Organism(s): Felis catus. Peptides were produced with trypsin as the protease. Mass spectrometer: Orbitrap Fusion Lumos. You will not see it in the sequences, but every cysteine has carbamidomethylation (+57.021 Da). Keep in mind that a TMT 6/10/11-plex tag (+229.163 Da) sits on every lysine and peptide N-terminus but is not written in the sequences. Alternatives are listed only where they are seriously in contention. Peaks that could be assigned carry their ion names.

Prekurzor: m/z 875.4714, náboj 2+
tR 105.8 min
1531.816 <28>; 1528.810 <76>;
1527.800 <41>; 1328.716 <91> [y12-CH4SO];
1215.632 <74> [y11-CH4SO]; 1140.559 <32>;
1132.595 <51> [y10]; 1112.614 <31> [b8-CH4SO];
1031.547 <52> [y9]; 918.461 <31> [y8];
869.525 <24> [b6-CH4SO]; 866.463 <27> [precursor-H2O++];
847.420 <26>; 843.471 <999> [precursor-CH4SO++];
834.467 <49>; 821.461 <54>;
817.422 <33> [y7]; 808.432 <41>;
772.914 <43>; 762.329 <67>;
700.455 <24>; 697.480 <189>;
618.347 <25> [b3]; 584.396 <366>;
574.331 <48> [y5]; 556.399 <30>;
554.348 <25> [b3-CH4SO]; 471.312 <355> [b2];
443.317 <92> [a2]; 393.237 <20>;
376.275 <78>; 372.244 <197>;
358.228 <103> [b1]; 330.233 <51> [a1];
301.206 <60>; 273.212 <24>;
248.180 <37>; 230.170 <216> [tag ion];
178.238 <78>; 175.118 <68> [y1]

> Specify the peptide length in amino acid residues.
13 amino acid residues.

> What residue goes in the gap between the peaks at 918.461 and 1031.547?
The gap equals 113.086 and corresponds to leucine or isoleucine (L/I), which has a residue mass of 113.084.

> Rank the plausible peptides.
- QLM[+15.9949]TLTNELSQAR | 99%

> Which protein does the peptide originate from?
FERM domain-containing protein (EZR, A0ABI7YBG6), residues 530 to 542.

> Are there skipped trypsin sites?
There are none.

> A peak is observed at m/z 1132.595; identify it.
Assignment for m/z 1132.595: y10, i.e. the last 10 residues (TLTNELSQAR), charge 1+.